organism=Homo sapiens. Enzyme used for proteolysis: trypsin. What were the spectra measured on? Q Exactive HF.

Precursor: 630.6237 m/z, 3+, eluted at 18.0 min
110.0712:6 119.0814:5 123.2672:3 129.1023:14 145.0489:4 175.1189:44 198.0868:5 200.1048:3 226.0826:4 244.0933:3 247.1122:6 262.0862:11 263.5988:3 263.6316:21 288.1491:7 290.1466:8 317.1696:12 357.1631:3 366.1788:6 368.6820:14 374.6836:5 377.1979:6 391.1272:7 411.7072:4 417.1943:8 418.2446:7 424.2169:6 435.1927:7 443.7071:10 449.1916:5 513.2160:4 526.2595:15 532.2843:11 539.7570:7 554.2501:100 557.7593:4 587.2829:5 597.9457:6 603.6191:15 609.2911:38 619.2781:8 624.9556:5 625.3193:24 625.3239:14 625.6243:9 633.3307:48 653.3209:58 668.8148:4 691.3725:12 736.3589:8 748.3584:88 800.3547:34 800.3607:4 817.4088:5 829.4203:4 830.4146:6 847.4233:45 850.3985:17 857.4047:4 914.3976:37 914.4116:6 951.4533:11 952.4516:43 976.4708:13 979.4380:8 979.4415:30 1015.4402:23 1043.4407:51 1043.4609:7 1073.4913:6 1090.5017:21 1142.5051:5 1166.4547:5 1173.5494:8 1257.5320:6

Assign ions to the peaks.
y_1 +R = 175.12, y_2 +D = 290.15, y_3 +K = 418.24, y_4 +N = 532.28, y_5 +T = 633.33, y_5(2+) = 317.17, y_6 +D = 748.36, y_6(2+) = 374.68, y_7 +V = 847.42, y_7(2+) = 424.22, y_8 +E = 976.47, y_10(2+) +M[Oxidation]N = 619.28, y_11(2+) +V = 668.81, b_2 +MR = 288.15, b_3 +E = 417.19, b_4 +H = 554.25, b_5 +V = 653.32, b_6 +M[Oxidation] = 800.35, b_7 +N = 914.40, b_8 +E = 1043.44, b_9 +V = 1142.51, b_10 +D = 1257.53, y_7-18 = 829.42, y_9-17 = 1073.49, y_10-64 = 1173.55, y_10-64(2+) = 587.28, b_6-64 = 736.36, b_7-64 = 850.40, b_7-17(2+) = 449.19, b_8-64 = 979.44, b_8-18(2+) = 513.22, a_4 = 526.26, a_5 = 625.32, a_8 = 1015.44, precursor-64(3+) = 609.29, precursor-17(3+) = 624.96, internal NE-18 = 226.08, internal NE = 244.09, internal VM[Oxidation] = 247.11, internal M[Oxidation]N = 262.09, internal EHV = 366.18, internal M[Oxidation]NE = 391.13, imm H = 110.07

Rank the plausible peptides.
MREHVM[Oxidation]NEVDTNKDR [99%]

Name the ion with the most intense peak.
The m/z 554.2501 peak is b_4, meaning the first 4 residues (MREH), charge 1+.

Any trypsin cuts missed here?
Uncut after R2 and K13; total 2.

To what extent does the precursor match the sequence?
By calculation the m/z is 630.6246, which means an error of -1.4 ppm.